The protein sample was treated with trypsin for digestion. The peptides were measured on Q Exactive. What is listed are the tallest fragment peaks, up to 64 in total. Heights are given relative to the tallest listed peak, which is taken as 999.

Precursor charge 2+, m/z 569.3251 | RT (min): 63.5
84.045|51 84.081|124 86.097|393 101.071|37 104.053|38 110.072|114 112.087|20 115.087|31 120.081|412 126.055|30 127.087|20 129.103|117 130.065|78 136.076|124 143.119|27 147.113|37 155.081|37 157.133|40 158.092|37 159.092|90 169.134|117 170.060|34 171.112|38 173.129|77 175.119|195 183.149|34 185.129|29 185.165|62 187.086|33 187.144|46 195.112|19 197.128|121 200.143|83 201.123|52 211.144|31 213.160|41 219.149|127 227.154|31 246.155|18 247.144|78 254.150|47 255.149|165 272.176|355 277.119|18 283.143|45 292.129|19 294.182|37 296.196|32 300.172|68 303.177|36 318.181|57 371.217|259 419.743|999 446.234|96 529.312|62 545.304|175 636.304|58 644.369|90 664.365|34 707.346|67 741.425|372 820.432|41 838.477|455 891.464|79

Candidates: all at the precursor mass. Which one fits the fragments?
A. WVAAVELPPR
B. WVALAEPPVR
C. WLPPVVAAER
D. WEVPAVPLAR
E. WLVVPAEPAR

Answer: C
The b and y ion matches total 2 for A, 1 for B, 9 for C, 2 for D and 5 for E.

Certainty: very strong, 99%
Ion assignments:
mz,ion
84.05,imm. E-H2O
86.10,imm. L/I
112.09,imm. R-NH3
143.12,internal VA-CO
158.09,y1-NH3
159.09,imm. W
169.13,internal PV-CO
171.11,internal VA
175.12,y1
183.15,internal LP-CO
195.11,internal PP
197.13,internal PV
211.14,internal LP
272.18,a2
294.18,internal PPV
296.20,internal PVV
300.17,b2
371.22,y7++
419.74,y8++
446.23,y4
545.30,y5
644.37,y6
741.43,y7
838.48,y8